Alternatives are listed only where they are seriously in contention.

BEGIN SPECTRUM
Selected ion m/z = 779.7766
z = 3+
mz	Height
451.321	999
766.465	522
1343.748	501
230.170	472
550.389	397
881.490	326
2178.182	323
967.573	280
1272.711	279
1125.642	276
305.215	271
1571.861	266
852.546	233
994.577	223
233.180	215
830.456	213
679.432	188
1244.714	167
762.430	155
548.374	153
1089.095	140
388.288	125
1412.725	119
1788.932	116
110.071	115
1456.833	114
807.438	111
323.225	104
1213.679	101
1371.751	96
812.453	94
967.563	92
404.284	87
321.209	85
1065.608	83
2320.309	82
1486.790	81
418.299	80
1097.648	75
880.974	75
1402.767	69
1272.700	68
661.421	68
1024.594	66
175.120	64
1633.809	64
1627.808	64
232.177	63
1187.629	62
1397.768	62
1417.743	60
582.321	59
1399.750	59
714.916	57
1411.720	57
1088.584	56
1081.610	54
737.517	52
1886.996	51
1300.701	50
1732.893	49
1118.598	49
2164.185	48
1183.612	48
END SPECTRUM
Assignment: [TMTpro]-K[TMTpro]DDGTFALDSEVK[TMTpro] - 0.99
Calculated monoisotopic mass: 2336.3045 Da
Intensity explained: 55%
Bonds covered: 12 of 12
Measured neutral mass: 2336.308 Da
Explained peaks:
305.215,intact tag
451.321,y1
550.389,y2
661.421,y3-H2O
679.432,y3
737.517,b1
766.465,y4
852.546,b2
881.490,y5
967.573,b3
994.577,y6
1024.594,b4
1065.608,y7
1097.648,a5
1125.642,b5
1244.714,a6
1272.711,b6
1343.748,b7
1456.833,b8
1571.861,b9
1886.996,b12

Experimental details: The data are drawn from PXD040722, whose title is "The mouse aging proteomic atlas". The origin of the sample is Mus musculus. Sample details: strain: C57BL/6J; genotype: wild type; mixed in run: ages 6, 15, 24 and 30 months. Protease for the digest: trypsin. Instrument: Orbitrap Fusion Lumos.